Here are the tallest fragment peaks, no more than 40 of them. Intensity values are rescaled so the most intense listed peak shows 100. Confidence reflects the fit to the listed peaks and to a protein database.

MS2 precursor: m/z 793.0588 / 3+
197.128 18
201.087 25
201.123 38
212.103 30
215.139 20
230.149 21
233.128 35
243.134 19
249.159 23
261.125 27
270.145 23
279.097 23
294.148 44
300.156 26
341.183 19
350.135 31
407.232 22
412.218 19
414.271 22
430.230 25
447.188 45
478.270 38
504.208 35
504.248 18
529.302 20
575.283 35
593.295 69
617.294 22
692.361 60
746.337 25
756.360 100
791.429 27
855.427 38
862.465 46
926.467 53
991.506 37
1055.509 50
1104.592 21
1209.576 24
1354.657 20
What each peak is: y2 = 294.148, y3 = 407.232, y4 = 478.270, y6 = 756.360, y7 = 855.427, y8 = 926.467, y9 = 1055.509, y12 = 1354.657, b5 = 430.230, b6 = 593.295, b12 = 1209.576, y2-CH4SO = 230.149, y4-CH4SO = 414.271, y5-CH4SO = 529.302, y6-CH4SO = 692.361, y7-CH4SO = 791.429, y8-CH4SO = 862.465, y9-CH4SO = 991.506, y10-CH4SO = 1104.592, b3-H2O = 212.103, b5-H2O = 412.218, b6-H2O = 575.283, int EA = 201.087, int SL = 201.123, int EI-CO = 215.139, int PY-CO = 233.128, int EI = 243.134, int PY = 261.125, int YD = 279.097, int GEI = 300.156, int YGE = 350.135, int PYGE = 447.188
Possible peptides:
#1 AASSLYIGPYGEIEAVYDALM(+15.99)K - 99%
Molecular formula: C108H165N23O35S
Theoretical neutral mass: 2376.1559 Da
Matched intensity: 86%
Cleavages seen: 11 of 21
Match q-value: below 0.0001
Neutral mass: 2376.155 Da
Residues whose order the peaks leave open: A1-L5, I7-Y10, G11-E12, Y17-D18, M21-K22

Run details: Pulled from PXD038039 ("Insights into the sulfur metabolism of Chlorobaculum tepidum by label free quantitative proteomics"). Species: Chlorobaculum tepidum TLS. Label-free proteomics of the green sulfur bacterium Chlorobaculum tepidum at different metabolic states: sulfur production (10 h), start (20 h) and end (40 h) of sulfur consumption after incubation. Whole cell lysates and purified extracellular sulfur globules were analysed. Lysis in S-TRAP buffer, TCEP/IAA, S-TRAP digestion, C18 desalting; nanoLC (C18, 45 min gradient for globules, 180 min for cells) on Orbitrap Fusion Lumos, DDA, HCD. Conditions of this sample: material: whole cell lysate; time: 40 hours post incubation. Protein cleavage by trypsin. Tandem mass spectra were obtained by HCD.